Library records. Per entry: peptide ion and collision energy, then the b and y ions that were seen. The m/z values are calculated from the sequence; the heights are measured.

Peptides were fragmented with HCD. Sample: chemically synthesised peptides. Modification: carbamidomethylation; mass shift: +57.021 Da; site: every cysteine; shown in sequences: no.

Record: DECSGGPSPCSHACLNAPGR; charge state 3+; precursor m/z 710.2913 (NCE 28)
[175.12,10] <y1>
[245.08,230] <b2>
[329.19,90] <y3>
[400.23,60] <y4>
[405.11,250] <b3>
[492.14,20] <b4>
[498.25,20] <y9^2+>
[514.27,60] <y5>
[541.76,40] <y10^2+>
[549.16,20] <b5>
[606.18,60] <b6>
[621.78,10] <y11^2+>
[627.36,40] <y6>
[670.30,829] <y12^2+>
[713.82,120] <y13^2+>
[762.35,769] <y14^2+>
[787.39,70] <y7>
[790.27,10] <b8>
[790.86,599] <y15^2+>
[819.37,999] <y16^2+>
[858.43,60] <y8>
[862.88,969] <y17^2+>
[942.90,280] <y18^2+>
[995.48,20] <y9>
[1082.52,40] <y10>
[1339.60,20] <y12>

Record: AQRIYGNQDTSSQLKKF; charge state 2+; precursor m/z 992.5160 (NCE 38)
[200.10,190] <b2>
[294.18,539] <y2>
[356.20,380] <b3>
[422.28,240] <y3>
[466.24,50] <b8^2+>
[469.29,180] <b4>
[523.75,140] <b9^2+>
[535.36,40] <y4>
[574.28,110] <b10^2+>
[632.35,340] <b5>
[689.37,110] <b6>
[803.42,300] <b7>
[931.47,220] <b8>
[1046.50,999] <b9>
[1147.55,130] <b10>
[1234.58,130] <b11>
[1321.61,220] <b12>
[1449.67,330] <b13>
[1562.76,90] <b14>
[1690.85,40] <b15>

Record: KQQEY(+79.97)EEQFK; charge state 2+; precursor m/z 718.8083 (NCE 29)
[147.11,682] <y1>
[257.16,378] <b2>
[294.18,999] <y2>
[385.22,134] <b3>
[422.24,317] <y3>
[508.19,122] <b7^2+>
[514.26,85] <b4>
[551.28,305] <y4>
[645.76,999] <b9^2+>
[654.76,366] <y9^2+>
[680.33,231] <y5>
[757.29,98] <b5>
[886.33,378] <b6>
[923.35,353] <y6>
[1015.38,560] <b7>
[1052.40,585] <y7>
[1143.44,780] <b8>
[1180.46,280] <y8>
[1290.50,719] <b9>
[1308.51,122] <y9>

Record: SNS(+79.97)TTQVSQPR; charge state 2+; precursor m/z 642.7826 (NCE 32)
[175.12,120] <y1>
[202.08,240] <b2>
[272.17,609] <y2>
[369.08,30] <b3>
[400.23,190] <y3>
[487.26,999] <y4>
[586.33,759] <y5>
[714.39,589] <y6>
[815.44,609] <y7>
[916.48,300] <y8>
[1083.48,100] <y9>

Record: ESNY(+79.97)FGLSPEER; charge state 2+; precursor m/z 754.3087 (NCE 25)
[175.12,90] <y1>
[217.08,50] <b2>
[304.16,50] <y2>
[530.26,789] <y4>
[574.15,220] <b4>
[617.29,999] <y5>
[646.27,120] <y10^2+>
[689.79,30] <y11^2+>
[721.22,110] <b5>
[730.37,150] <y6>
[787.39,869] <y7>
[891.33,100] <b7>
[934.46,799] <y8>
[978.36,40] <b8>
[1177.49,160] <y9>
[1291.54,40] <y10>

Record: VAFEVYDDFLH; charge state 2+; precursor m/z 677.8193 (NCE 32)
[156.08,599] <y1>
[171.11,410] <b2>
[269.16,250] <y2>
[318.18,220] <b3>
[416.23,140] <y3>
[447.22,270] <b4>
[531.26,150] <y4>
[646.28,280] <y5>
[809.35,999] <y6>
[908.41,759] <y7>
[1037.46,360] <y8>
[1184.53,200] <y9>

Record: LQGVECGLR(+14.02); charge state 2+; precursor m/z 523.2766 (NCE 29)
[189.13,30] <y1>
[242.15,210] <b2>
[299.17,70] <b3>
[359.24,50] <y3>
[398.24,10] <b4>
[466.73,70] <y8^2+>
[519.27,110] <y4>
[648.31,220] <y5>
[747.38,60] <y6>
[804.40,999] <y7>
[932.46,30] <y8>

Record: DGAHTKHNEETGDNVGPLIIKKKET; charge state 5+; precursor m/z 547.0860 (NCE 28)
[120.07,40] <y1>
[173.06,20] <b2>
[357.24,90] <y9^3+>
[376.24,40] <y10^3+>
[377.20,20] <y3>
[381.15,20] <b4>
[409.27,10] <y11^3+>
[426.52,20] <b12^3+>
[430.28,10] <y7^2+>
[464.86,60] <b13^3+>
[486.83,40] <y8^2+>
[502.88,30] <b14^3+>
[505.30,20] <y4>
[535.35,400] <y9^2+>
[560.24,60] <b10^2+>
[563.86,999] <y10^2+>
[610.77,60] <b11^2+>
[613.40,100] <y11^2+>
[633.39,20] <y5>
[639.28,80] <b12^2+>
[670.42,30] <y12^2+>
[696.79,250] <b13^2+>
[746.48,50] <y6>
[753.81,500] <b14^2+>
[859.56,40] <y7>

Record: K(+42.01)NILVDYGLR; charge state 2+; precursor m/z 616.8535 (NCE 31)
[175.12,70] <y1>
[285.16,889] <b2>
[288.20,20] <y2>
[345.22,80] <y3>
[398.24,589] <b3>
[508.29,539] <y4>
[511.32,70] <b4>
[610.39,20] <b5>
[623.31,430] <y5>
[722.38,709] <y6>
[835.47,999] <y7>
[948.55,629] <y8>
[1062.59,300] <y9>

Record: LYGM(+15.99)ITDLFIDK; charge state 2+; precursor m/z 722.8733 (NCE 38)
[147.11,370] <y1>
[262.14,999] <y2>
[277.15,360] <b2>
[334.18,739] <b3>
[375.22,599] <y3>
[481.21,230] <b4>
[522.29,629] <y4>
[594.30,20] <b5>
[635.38,519] <y5>
[750.40,290] <y6>
[810.37,30] <b7>
[851.45,789] <y7>
[964.53,480] <y8>
[1111.57,60] <y9>
[1168.59,230] <y10>
[1331.66,50] <y11>

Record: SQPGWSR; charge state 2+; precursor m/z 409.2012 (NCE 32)
[175.12,50] <y1>
[216.10,180] <b2>
[262.15,30] <y2>
[301.66,200] <y5^2+>
[448.23,50] <y3>
[505.25,190] <y4>
[602.30,999] <y5>

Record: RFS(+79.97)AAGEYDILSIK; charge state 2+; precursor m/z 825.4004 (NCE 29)
[147.11,529] <y1>
[260.20,360] <y2>
[304.18,310] <b2>
[347.23,699] <y3>
[460.31,380] <y4>
[539.21,190] <b9^2+>
[573.40,500] <y5>
[595.75,240] <b10^2+>
[613.25,230] <b5>
[695.81,140] <b12^2+>
[799.31,200] <b7>
[851.49,130] <y7>
[962.38,180] <b8>
[1037.55,330] <y9>
[1077.40,999] <b9>
[1108.59,140] <y10>
[1179.63,400] <y11>
[1190.49,500] <b10>
[1303.57,270] <b11>
[1346.62,130] <y12>
[1390.60,150] <b12>
[1503.69,130] <b13>